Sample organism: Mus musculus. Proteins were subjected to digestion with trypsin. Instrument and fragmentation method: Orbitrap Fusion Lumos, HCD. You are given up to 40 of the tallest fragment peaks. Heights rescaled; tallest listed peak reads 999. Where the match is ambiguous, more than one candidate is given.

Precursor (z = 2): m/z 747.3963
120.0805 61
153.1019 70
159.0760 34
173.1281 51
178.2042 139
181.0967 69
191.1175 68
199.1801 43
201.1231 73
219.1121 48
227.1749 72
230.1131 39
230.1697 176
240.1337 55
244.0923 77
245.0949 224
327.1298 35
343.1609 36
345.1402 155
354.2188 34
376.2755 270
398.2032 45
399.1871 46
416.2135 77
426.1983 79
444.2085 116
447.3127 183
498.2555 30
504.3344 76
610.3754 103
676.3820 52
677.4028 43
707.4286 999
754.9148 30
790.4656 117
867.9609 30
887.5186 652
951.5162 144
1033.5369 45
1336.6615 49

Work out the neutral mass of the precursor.
1492.778 Da, where the mass equals 2 times (m/z − 1.00728).

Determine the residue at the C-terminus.
The residue is lysine (K).

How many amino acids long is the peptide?
12 residues long.

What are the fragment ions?
m/z 376.28: y1 +K[TMT6plex]
m/z 447.31: y2 +A
m/z 610.38: y3 +Y
m/z 707.43: y4 +P
m/z 951.52: y6 +PM[Oxidation]
m/z 201.12: b2 +VT
m/z 444.21: b5 +GAD
m/z 790.47: y5-CH4SO
m/z 887.52: y6-CH4SO
m/z 240.13: b3-H2O
m/z 426.20: b5-H2O
m/z 173.13: a2
m/z 416.21: a5
m/z 159.08: TG internal
m/z 230.11: TGA internal
m/z 244.09: GAD internal
m/z 245.09: PM[Oxidation] internal
m/z 343.16: GADV internal
m/z 345.14: TGAD internal
m/z 230.17: intact tag

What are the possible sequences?
VTGADVPM[Oxidation]PYAK[TMT6plex] (confidence 0.95)